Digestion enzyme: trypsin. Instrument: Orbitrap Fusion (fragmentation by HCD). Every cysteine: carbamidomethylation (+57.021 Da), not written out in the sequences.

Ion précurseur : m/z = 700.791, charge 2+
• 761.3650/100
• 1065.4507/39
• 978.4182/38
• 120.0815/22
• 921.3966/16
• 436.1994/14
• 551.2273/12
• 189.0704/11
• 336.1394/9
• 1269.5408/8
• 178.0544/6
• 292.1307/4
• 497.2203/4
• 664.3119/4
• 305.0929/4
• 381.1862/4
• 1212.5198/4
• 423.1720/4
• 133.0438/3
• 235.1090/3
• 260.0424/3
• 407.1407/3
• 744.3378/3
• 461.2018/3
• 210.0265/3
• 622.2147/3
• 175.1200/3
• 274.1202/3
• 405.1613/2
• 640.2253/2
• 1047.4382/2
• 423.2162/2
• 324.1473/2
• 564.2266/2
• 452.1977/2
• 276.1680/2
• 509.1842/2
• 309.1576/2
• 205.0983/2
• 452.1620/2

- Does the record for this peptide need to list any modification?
  Negative.

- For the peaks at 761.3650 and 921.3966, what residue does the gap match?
  Measured gap 160.0316 versus residue mass 160.0306: a match to cysteine (C) with carbamidomethylation.

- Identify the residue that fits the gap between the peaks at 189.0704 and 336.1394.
  The match is phenylalanine (F): gap 147.0690, residue mass 147.0684.

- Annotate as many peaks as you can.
  y(1) +R 175.12 | y(2) +T 276.17 | y(3) +C 436.20 | y(4) +D 551.23 | y(5) +I 664.31 | y(6) +P 761.37 | y(6)++ 381.19 | y(7) +C 921.40 | y(7)++ 461.20 | y(8) +G 978.42 | y(9) +S 1065.45 | y(10) +F 1212.52 | y(11) +G 1269.54 | b(2) +MG 189.07 | b(3) +F 336.14 | b(4) +S 423.17 | b(6) +GC 640.23 | y(6)-NH3 744.34 | y(7)-H2O++ 452.20 | y(9)-H2O 1047.44 | b(4)-H2O 405.16 | b(6)-H2O 622.21 | internal GF 205.10 | internal FS 235.11 | internal GFS-H2O 274.12 | internal GFS 292.13 | internal SGC 305.09 | internal FSGC 452.16 | imm(F) 120.08 | imm(C(cam)) 133.04

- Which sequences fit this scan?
  MGFSGCPIDCTR
Probability: 99%
Close rivals: none found

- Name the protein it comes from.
  Dissimilatory sulfite reductase (Desulfoviridin), alpha and beta subunits (asrC, Q1Q5M8, Kuenenia stuttgartiensis), residues 141 to 152.